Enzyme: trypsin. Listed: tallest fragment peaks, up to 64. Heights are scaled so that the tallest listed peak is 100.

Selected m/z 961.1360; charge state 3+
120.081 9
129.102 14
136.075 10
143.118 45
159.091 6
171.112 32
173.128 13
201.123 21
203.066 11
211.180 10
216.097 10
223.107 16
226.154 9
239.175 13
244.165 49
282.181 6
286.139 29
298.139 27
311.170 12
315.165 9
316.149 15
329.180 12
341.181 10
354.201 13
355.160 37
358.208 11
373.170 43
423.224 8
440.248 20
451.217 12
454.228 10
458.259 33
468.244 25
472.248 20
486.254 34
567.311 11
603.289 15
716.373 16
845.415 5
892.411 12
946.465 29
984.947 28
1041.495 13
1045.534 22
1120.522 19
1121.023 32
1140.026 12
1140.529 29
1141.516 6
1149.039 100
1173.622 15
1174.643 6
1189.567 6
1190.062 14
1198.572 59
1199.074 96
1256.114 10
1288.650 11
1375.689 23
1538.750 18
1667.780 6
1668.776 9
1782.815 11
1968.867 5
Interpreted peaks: -
Sequences that fit: no confident match